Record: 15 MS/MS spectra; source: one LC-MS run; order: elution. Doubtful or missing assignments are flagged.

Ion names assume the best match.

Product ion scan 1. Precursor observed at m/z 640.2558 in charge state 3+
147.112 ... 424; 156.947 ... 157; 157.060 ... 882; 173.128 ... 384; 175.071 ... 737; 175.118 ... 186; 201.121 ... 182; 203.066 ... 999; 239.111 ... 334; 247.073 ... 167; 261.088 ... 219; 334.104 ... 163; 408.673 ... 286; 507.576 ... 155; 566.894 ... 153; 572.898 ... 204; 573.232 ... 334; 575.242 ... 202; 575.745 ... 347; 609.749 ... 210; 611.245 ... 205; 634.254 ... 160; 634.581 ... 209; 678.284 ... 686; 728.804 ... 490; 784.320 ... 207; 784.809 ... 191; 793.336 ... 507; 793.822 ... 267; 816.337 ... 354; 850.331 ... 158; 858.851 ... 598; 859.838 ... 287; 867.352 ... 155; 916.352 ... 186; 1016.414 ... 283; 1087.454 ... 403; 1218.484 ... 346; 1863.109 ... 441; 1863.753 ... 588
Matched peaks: y1 at 147.112, y11 at 1218.484, y11²⁺ at 609.749, y12²⁺ at 678.284, y13²⁺ at 728.804, y14²⁺ at 793.336, y15²⁺ at 858.851, y15³⁺ at 572.898, y16²⁺ at 916.352, y16³⁺ at 611.245, b2 at 203.066, b3 at 334.104, b14²⁺ at 784.809, y14-H2O²⁺ at 784.320, y15-NH3²⁺ at 850.331, a2 at 175.071, precursor-H2O³⁺ at 634.254, precursor-NH3³⁺ at 634.581, int VT-CO at 173.128, int VT at 201.121, int TH at 239.111, int DM at 247.073, int ME at 261.088, y15³⁺ M+1 at 573.232
Best hit: SDMETHM[Oxidation]AAE[Dehydrated]HCQVTCK
Certainty: 35%
Not ruled out: SDMETHM[Oxidation]AAEHCQVT[Dehydrated]CK - 25%; SDMETHMAAE[Dehydrated]H[Oxidation]CQVTCK - 20%
Same sequence; the site is what is uncertain.
Source protein: TRAF-type zinc finger domain-containing protein 1 (TRAFD1, O14545)

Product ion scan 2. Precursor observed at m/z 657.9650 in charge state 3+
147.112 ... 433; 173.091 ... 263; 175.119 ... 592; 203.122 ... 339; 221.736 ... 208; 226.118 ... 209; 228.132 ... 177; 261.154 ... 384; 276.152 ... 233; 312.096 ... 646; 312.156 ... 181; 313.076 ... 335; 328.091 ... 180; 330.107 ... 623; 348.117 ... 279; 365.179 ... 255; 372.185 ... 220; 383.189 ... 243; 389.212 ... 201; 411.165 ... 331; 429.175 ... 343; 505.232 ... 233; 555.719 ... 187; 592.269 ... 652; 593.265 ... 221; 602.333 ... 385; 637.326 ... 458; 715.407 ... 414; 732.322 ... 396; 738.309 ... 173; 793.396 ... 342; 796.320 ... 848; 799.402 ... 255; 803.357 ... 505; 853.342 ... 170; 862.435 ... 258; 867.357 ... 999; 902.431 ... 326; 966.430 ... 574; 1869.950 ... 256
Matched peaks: y1 at 147.112, y2 at 261.154, y3 at 389.212, y5 at 602.333, y6 at 715.407, y7 at 862.435, b6 at 738.309, b7 at 853.342, b9²⁺ at 555.719, y3-NH3 at 372.185
Best hit: MSM[Dioxidation]KEVDEQM[Oxidation]LNVQNK
Certainty: 60%
Not ruled out: M[Dioxidation]SMKEVDEQM[Oxidation]LNVQNK - 25%
Same sequence; the site is what is uncertain.

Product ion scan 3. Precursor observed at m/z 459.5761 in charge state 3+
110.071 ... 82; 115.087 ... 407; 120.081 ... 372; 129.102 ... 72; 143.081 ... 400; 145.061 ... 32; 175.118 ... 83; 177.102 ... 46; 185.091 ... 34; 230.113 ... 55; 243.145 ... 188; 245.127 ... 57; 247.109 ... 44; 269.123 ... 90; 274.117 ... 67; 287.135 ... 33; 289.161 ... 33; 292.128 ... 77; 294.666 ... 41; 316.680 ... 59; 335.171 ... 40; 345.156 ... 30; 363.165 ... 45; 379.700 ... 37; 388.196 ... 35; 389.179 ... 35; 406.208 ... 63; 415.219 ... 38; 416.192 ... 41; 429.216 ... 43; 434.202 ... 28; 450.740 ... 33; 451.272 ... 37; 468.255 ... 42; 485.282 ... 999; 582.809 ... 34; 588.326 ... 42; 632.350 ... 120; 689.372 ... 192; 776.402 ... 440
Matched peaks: y1 at 175.118, y3 at 451.272, y4 at 588.326, y4²⁺ at 294.666, b4 at 429.216, a2 at 145.061, immonium H at 110.071
Best hit: DGQKYPVHIYR as its M+1 isotope
Certainty: 40%

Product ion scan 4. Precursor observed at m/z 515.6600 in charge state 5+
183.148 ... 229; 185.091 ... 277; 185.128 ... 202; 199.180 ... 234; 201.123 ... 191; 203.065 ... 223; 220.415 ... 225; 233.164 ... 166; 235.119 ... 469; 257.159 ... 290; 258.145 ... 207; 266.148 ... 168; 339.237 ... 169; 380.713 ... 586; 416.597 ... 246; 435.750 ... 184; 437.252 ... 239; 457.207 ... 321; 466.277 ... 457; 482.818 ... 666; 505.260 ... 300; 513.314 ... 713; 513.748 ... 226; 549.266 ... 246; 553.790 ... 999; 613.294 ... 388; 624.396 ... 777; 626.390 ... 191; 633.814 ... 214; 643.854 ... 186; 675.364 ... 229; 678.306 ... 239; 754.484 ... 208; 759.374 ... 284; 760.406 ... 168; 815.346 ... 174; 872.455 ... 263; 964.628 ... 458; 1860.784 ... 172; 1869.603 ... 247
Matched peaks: y6 at 759.374, y7 at 872.455, y8²⁺ at 505.260, y9²⁺ at 553.790, b7²⁺ at 457.207, b8²⁺ at 513.748, b9²⁺ at 549.266, b11²⁺ at 678.306, y2-H2O at 257.159, y2-NH3 at 258.145
Best hit: HRLVNAC[Cysteinyl]LAEELPHIHAFEQK
Certainty: 35%

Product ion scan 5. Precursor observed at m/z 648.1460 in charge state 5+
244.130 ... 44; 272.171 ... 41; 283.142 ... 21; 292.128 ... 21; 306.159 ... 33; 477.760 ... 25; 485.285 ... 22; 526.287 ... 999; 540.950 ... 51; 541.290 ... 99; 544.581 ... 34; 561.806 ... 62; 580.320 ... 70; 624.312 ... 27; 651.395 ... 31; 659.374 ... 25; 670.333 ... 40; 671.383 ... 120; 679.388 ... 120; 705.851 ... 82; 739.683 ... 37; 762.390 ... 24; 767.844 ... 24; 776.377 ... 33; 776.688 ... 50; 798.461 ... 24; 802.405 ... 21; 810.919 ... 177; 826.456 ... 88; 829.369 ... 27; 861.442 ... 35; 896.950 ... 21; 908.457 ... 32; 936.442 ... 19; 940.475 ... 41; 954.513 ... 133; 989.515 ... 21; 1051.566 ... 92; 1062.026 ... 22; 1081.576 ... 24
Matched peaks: -
Best hit: unidentified

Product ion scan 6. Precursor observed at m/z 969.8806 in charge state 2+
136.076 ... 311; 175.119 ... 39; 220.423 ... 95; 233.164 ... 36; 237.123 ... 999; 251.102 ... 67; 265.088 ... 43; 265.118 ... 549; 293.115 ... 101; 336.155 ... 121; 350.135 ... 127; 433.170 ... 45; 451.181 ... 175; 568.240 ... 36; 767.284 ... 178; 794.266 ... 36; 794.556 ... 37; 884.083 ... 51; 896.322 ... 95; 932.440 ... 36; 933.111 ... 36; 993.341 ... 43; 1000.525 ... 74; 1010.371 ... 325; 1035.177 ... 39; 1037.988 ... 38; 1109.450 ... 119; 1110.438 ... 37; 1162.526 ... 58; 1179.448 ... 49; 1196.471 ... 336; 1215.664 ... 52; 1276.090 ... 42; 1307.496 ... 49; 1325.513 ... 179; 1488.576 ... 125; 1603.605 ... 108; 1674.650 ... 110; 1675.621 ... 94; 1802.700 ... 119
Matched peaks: y7 at 767.284, y8 at 896.322, y9 at 1010.371, y10 at 1109.450, y11 at 1196.471, y12 at 1325.513, y13 at 1488.576, y14 at 1603.605, y15 at 1674.650, b2 at 265.118, b3 at 336.155, b4 at 451.181, y9-NH3 at 993.341, y11-NH3 at 1179.448, y12-H2O at 1307.496, b4-H2O at 433.170, a2 at 237.123, int YE at 293.115, int YAD at 350.135, immonium Y at 136.076
Best hit: TYADYESVNECM[Oxidation]E[Dehydrated]GVCK
Certainty: 80%

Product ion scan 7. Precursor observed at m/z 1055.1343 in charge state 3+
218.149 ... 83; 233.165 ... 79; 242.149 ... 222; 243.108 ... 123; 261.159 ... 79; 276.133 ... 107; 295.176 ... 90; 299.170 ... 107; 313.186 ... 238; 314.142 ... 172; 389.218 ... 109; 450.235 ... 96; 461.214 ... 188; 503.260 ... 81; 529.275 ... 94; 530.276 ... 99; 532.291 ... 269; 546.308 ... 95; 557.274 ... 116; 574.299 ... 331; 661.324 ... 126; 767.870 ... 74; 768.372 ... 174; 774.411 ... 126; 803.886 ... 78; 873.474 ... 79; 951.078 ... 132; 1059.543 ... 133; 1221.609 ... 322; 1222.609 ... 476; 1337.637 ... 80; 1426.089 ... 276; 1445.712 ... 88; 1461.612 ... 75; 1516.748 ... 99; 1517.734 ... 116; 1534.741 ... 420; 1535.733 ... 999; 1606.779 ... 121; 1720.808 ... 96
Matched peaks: y5 at 661.324, y6 at 774.411, y7 at 873.474, y9 at 1059.543, y9²⁺ at 530.276, y26²⁺ at 1426.089, y26³⁺ at 951.078, y27²⁺ at 1461.612, b2 at 242.149, b3 at 313.186, y4-H2O at 529.275, b3-H2O at 295.176, b5-NH3 at 450.235
Best hit: QLAPGM[Oxidation]VQQMQSVCS[Dehydrated]DCNGEGEVINEKDR
Certainty: 10%
Not ruled out: QLAPGMVQQM[Oxidation]QSVCSDCNGE[Dehydrated]GEVINEKDR - 5%; QLAPGMVQQM[Oxidation]QS[Dehydrated]VCSDCNGEGEVINEKDR - 5%; QLAPGMVQQM[Oxidation]QSVCS[Dehydrated]DCNGEGEVINEKDR - 5%
Same sequence; the site is what is uncertain.

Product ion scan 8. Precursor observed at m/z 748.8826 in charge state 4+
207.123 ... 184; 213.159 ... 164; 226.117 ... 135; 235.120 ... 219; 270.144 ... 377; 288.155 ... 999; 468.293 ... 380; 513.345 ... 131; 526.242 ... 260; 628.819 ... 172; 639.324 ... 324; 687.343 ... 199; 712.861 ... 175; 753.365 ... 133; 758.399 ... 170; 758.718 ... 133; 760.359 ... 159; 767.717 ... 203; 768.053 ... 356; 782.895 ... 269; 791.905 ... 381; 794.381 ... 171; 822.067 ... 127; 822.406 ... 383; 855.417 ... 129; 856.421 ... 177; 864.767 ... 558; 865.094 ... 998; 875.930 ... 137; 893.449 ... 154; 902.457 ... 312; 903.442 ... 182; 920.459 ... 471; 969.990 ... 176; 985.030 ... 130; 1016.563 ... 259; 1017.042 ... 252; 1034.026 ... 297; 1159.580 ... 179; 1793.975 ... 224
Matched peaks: y3 at 288.155, b2 at 213.159, b9 at 1159.580, b10²⁺ at 628.819, b12²⁺ at 712.861, b14²⁺ at 791.905, b16²⁺ at 920.459, b17²⁺ at 969.990, b18²⁺ at 1034.026, b20³⁺ at 767.717, b21³⁺ at 822.067, b22³⁺ at 864.767, b23³⁺ at 902.457, y3-H2O at 270.144, b7-H2O at 856.421, b14-H2O²⁺ at 782.895, b15-H2O²⁺ at 875.930, int PH-CO at 207.123, int QP at 226.117, int PH at 235.120, int QPHY at 526.242, int PHYQL at 639.324, b20³⁺ M+1 at 768.053, b22³⁺ M+1 at 865.094
Best hit: VLTHFFEREPPAASWAVQPHYQLPTA
Certainty: 90%
Precursor error: -0.6 ppm
Cleavages seen: 12 of 25
Source protein: Xaa-Arg dipeptidase (PM20D2, Q8IYS1)
Termini: one end was not made by the enzyme

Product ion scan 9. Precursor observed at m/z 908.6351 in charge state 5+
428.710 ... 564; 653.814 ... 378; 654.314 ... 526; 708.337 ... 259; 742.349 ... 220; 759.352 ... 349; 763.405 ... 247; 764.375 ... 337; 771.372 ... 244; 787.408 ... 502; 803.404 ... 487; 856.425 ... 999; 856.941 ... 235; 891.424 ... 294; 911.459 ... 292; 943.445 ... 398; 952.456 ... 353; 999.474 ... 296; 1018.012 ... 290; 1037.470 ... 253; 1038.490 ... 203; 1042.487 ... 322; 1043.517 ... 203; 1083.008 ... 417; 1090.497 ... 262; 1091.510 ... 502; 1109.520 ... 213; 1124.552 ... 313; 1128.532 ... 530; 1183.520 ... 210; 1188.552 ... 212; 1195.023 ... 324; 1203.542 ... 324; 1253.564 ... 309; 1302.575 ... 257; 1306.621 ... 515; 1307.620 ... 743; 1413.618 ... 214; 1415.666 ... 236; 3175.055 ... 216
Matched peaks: y7 at 759.352, y8 at 856.425, y8²⁺ at 428.710, y9 at 943.445, y14²⁺ at 763.405, y20²⁺ at 1188.552, b17²⁺ at 952.456, b21²⁺ at 1203.542, b24²⁺ at 1413.618, b26³⁺ at 1042.487, y7-NH3 at 742.349, y16-H2O²⁺ at 911.459, b21-NH3²⁺ at 1195.023
Best hit: QLPVAHRPSVFQSPDEDEEEDYEQWLEIKVSPPEGAETR as its M+2 isotope
Certainty: 60%

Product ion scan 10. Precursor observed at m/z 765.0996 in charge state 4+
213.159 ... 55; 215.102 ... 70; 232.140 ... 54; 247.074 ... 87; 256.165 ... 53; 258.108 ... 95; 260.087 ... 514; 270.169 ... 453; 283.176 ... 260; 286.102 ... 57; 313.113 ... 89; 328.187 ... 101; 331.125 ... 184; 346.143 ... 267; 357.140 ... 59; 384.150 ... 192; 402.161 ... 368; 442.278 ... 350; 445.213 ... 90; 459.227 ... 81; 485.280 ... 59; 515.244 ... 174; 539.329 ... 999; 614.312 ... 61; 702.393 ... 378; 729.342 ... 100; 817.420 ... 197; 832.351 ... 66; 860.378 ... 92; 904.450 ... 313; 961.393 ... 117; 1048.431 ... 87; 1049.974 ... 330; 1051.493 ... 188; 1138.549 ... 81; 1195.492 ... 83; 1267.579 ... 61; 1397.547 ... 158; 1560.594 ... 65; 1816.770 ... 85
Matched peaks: y2 at 232.140, y4 at 442.278, y5 at 539.329, y5²⁺ at 270.169, y6 at 702.393, y7 at 817.420, y8 at 904.450, y10 at 1138.549, y15 at 1816.770, y18²⁺ at 1049.974, b3 at 260.087, b4 at 331.125, b5 at 402.161, b6 at 515.244, b7 at 614.312, b8 at 729.342, b9 at 860.378, b4-H2O at 313.113, b5-H2O at 384.150, int IV at 213.159, int VD at 215.102, int DM at 247.074, int AAI at 256.165, int DAA at 258.108, int PGK at 283.176, int IVD at 328.187, int VDM at 346.143, int VDMV at 445.213, int IVDM at 459.227
Best hit: SGDAAIVDMVPGKPMC[Cysteinyl]VESFSDYPPLGR
Certainty: 85%
Precursor error: -1.9 ppm
Cleavages seen: 16 of 27

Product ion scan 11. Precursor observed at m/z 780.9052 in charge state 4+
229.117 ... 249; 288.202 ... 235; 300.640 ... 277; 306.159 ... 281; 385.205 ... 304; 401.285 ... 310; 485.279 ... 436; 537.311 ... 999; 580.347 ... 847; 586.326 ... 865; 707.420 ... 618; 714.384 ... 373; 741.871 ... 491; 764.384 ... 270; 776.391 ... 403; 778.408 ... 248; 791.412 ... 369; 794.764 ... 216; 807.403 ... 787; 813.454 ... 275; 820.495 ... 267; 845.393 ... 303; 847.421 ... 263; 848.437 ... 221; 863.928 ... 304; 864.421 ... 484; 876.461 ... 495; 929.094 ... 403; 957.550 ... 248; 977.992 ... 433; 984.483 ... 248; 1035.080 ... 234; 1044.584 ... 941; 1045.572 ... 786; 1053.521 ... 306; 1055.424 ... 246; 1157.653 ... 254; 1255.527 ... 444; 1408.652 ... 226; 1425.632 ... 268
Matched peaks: y16²⁺ at 807.403, y17²⁺ at 863.928, y19²⁺ at 977.992, b11 at 1053.521, precursor-H2O⁴⁺ at 776.391
Best hit: GGLRPGSLDAEIDLLSSTLAELN[Deamidated]GGRGHASR
Certainty: 45%

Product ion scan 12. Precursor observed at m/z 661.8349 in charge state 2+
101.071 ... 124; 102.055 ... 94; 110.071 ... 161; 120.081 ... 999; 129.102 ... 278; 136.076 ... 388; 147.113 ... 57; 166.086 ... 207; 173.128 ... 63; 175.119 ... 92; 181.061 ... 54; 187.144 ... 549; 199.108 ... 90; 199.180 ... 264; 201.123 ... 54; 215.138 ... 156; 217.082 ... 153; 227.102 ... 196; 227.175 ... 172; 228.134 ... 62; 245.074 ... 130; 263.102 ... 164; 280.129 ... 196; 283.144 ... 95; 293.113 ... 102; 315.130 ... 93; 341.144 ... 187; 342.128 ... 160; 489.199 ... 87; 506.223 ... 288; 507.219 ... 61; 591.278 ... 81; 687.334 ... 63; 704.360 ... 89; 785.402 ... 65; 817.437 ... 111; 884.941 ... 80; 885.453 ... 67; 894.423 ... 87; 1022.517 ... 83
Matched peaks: y1 at 166.086, y2 at 280.129, y4 at 506.223, b2 at 227.175, b6 at 704.360, b7 at 817.437, y2-NH3 at 263.102, y4-NH3 at 489.199, b6-NH3 at 687.334, a2 at 199.180, int PE-CO at 199.108, int PE at 227.102, int NL at 228.134, int YE at 293.113, int EAN at 315.130, int PEN at 341.144, immonium E at 102.055, immonium F at 120.081, immonium Y at 136.076
Best hit: LLYEANLPENF
Certainty: 99%
Precursor error: -0.1 ppm
Cleavages seen: 5 of 10
Source protein: Stromal membrane-associated protein 1 (SMAP1, Q8IYB5)
Termini: one end was not made by the enzyme

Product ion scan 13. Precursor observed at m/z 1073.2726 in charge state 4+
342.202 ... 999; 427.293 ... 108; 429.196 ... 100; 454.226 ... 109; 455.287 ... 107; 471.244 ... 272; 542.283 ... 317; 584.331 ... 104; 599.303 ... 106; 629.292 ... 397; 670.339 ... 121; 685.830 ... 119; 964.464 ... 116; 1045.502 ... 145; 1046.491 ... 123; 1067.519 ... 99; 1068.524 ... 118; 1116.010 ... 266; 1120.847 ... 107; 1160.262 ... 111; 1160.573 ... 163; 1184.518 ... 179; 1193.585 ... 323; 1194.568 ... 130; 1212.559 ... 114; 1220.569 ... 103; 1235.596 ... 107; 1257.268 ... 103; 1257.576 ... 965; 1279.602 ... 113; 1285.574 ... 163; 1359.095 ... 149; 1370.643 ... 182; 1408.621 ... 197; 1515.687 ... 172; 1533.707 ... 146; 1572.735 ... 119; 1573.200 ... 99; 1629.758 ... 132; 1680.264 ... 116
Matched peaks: y9 at 1045.502, y11 at 1257.576, y11²⁺ at 629.292, y12 at 1370.643, y12²⁺ at 685.830, y13 at 1533.707, y20²⁺ at 1116.010, y23²⁺ at 1285.574, y24²⁺ at 1359.095, y27²⁺ at 1515.687, y34³⁺ at 1235.596, b3 at 342.202, b4 at 455.287, b5 at 584.331, a4 at 427.293, precursor-NH3⁴⁺ at 1068.524, int DLIE at 471.244
Best hit: IDLIEAGAFTNLDVVFMAHPSQENAAYLPDM[Oxidation]AEHDVTVK as its M+2 isotope
Certainty: 80%
Not ruled out: IDLIEAGAFTN[Deamidated]LDVVFMAHPSQENAAYLPDM[Oxidation]AEHDVTVK as its M+1 isotope - 5%
Deamidation and a 13C precursor both add about 1 Da.
Source protein: Xaa-Arg dipeptidase (PM20D2, Q8IYS1)

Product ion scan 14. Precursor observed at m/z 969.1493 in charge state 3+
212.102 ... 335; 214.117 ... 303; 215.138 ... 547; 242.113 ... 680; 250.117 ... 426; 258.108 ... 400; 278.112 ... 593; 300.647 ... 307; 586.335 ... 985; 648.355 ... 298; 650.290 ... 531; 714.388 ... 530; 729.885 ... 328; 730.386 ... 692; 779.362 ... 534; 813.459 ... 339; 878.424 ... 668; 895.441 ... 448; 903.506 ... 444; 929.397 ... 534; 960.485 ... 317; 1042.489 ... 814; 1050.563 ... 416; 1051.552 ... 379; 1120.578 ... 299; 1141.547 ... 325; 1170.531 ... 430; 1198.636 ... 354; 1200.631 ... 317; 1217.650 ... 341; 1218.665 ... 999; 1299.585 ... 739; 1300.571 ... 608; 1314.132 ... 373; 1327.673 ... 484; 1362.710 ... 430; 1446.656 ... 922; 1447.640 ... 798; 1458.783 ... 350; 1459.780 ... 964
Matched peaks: y6 at 648.355, y9 at 903.506, y10 at 1050.563, y12 at 1218.665, y14 at 1362.710, y15 at 1459.780, y15²⁺ at 730.386, b2 at 215.138, b8 at 929.397, b9 at 1042.489, b10 at 1170.531, b11 at 1299.585, b11²⁺ at 650.290, b12 at 1446.656, int PGS at 242.113, int QE at 258.108
Best hit: TLEEGHDFIQEFPGSPAFAALTSIAQ[Deamidated]K
Certainty: 85%
Precursor error: +2.7 ppm
Cleavages seen: 11 of 26
Source protein: Cytosolic Fe-S cluster assembly factor NUBP2 (NUBP2, Q9Y5Y2)

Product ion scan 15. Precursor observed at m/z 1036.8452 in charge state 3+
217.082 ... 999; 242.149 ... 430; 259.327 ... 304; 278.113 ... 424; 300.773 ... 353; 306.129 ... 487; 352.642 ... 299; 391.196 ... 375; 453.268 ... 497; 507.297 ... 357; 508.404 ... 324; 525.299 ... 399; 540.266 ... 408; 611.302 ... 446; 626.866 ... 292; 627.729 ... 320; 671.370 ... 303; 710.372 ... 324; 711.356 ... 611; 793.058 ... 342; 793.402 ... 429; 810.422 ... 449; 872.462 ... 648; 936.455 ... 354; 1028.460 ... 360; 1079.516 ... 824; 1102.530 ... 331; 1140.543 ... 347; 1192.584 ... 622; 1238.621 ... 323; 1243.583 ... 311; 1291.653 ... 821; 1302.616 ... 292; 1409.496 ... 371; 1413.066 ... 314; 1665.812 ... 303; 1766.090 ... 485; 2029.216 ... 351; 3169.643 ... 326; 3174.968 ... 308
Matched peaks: y3 at 306.129, b2 at 278.113, b3 at 391.196, b9 at 1079.516, b9²⁺ at 540.266, b10 at 1192.584, b11 at 1291.653, b15²⁺ at 872.462, int PILE at 453.268, int PILEEE at 711.356
Best hit: YNLMSKDNLIVPILEEEVQNSVSGESEA as its M+1 isotope
Certainty: 85%
Cleavages seen: 7 of 27
Source protein: MOB-like protein phocein (MOB4, Q9Y3A3)

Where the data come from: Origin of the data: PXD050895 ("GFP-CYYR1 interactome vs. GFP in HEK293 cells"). Organism(s): Homo sapiens. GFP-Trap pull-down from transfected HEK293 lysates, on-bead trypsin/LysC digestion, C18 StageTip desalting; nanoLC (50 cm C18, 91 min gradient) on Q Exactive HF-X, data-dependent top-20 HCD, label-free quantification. Sample details: strain: HEK293; material: cell lysate; extract: GFP-Trap affinity pull-down. The digesting enzyme was trypsin. MS/MS on Q Exactive HF-X, fragmentation by HCD.